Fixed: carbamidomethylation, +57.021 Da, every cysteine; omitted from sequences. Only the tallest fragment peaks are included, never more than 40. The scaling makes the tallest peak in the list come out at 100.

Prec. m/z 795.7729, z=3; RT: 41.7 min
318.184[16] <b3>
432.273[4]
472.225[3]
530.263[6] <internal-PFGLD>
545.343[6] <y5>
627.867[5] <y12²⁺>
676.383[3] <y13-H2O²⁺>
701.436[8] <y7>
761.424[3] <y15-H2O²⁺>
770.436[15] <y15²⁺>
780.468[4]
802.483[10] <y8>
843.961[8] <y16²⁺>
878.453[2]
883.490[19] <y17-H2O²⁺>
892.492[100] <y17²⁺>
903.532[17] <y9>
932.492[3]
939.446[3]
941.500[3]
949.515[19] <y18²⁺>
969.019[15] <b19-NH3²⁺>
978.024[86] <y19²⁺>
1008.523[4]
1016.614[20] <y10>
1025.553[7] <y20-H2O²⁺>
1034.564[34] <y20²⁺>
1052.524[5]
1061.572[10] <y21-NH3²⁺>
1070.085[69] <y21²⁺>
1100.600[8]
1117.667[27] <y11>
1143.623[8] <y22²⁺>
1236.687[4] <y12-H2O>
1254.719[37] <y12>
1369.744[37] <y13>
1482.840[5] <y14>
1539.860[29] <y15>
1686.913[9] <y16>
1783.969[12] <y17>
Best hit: VFAIGNPFGLDHTLTTGVISGLR (0.99)
Modifications: none
Elemental formula: C109H173N29O31
Monoisotopic mass: 2384.2852 Da
Matched intensity: 94%
Bond coverage: 17 of 22
Observed mass: 2384.297 Da
Stretches of unproven order: G17-V18, I19-R23

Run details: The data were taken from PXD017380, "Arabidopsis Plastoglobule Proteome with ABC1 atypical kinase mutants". This one is from Arabidopsis thaliana. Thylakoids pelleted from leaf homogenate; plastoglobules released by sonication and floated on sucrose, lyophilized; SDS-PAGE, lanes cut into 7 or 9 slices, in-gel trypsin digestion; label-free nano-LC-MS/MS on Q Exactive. Recorded for this sample: strain: Col-0; time: 2.5 weeks growth; medium: soil, 16 hour photoperiod. Peptides were produced with trypsin as the protease. Instrument = Q Exactive.